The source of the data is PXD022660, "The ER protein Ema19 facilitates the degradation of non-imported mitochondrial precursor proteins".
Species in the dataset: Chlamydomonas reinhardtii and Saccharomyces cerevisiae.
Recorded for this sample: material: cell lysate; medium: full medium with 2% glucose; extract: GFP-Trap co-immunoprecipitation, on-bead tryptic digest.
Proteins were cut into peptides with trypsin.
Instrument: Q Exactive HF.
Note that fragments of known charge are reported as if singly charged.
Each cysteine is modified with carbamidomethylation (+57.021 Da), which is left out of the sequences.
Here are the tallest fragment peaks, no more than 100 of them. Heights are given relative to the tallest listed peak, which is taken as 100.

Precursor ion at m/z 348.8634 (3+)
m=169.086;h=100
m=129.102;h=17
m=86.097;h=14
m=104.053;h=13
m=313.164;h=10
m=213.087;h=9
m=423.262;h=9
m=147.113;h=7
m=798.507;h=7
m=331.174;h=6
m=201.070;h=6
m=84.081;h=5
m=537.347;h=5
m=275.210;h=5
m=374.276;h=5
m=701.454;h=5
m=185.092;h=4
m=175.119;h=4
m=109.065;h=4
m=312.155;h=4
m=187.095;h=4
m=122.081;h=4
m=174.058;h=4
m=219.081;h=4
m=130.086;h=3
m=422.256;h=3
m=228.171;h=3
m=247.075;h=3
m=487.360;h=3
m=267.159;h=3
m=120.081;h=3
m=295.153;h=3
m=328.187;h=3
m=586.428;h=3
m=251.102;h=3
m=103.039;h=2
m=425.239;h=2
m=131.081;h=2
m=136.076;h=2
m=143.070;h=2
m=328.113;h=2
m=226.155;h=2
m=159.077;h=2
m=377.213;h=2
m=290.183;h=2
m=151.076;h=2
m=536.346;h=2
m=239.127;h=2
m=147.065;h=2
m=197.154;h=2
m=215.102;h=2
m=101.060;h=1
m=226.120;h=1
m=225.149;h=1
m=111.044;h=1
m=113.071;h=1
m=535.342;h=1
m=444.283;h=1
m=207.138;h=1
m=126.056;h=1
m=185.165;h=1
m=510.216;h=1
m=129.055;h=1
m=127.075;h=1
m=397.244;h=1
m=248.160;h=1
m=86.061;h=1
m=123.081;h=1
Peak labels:
- y1, 147.113
- y2, 275.210
- y3, 374.276
- y4, 487.360
- y5, 586.428
- y6, 701.454
- y7, 798.507
- b2, 247.075
- y1-H2O, 129.102
- y1-NH3, 130.086
- a2, 219.081
- int PDV, 312.155
- int DPD, 328.113
- int DVL, 328.187
- int PDVL, 425.239
- imm(K-NH3), 84.081
- imm(L/I), 86.097
- imm(M), 104.053
Match: MDPDVLVKK
Conf.: near certain
Formula: C46H81N11O14S; Mass error: -0.1 ppm; Explained intensity: 31%; Cleavages seen: 7 of 8; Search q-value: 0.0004; Taxon: Saccharomyces cerevisiae; Order not shown by the fragments: M1-D2